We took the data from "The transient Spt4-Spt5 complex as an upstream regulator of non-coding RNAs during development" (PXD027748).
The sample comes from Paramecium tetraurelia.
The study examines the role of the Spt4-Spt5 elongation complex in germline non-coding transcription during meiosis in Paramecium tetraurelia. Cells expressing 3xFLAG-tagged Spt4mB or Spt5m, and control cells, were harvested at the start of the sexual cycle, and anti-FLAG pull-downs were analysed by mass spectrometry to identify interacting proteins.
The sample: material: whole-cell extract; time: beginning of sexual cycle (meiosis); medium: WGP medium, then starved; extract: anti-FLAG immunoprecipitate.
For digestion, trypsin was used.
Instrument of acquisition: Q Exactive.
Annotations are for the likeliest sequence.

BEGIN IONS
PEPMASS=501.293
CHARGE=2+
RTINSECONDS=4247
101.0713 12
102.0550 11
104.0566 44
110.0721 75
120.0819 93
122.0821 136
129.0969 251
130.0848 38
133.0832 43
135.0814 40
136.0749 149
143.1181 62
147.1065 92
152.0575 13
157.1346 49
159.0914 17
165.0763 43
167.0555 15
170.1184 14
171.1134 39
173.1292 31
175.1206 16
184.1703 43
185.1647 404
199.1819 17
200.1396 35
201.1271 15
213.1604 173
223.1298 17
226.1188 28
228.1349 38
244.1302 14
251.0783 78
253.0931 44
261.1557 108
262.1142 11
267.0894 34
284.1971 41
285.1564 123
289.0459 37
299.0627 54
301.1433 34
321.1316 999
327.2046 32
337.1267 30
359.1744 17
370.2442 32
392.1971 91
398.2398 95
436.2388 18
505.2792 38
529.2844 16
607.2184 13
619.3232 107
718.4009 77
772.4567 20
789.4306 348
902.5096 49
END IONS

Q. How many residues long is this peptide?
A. It has 9 residues.

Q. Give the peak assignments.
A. 261.1557 is y2 +NK, 392.1971 is y3 +M, 505.2792 is y4 +L, 619.3232 is y5 +N, 789.4306 is y7 +AV, 902.5096 is y8 +L, 213.1604 is b2 +VL, 284.1971 is b3 +A, 130.0848 is y1-NH3, 244.1302 is y2-NH3, 185.1647 is a2, 285.1564 is int. AVN, 327.2046 is int. VNL, 359.1744 is int. NLM, 398.2398 is int. LAVN

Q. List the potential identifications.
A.
1) VLAVNLMNK (confidence 99%)

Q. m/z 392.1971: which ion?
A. The ion at m/z 392.1971 is y3, corresponding to the last 3 residues (MNK), charge 1+.

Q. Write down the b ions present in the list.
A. b2 and b3.

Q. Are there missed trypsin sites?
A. None.

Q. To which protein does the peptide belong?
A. SAC domain-containing protein (GSPATT00010611001, A0CUE4), residues 299 to 307.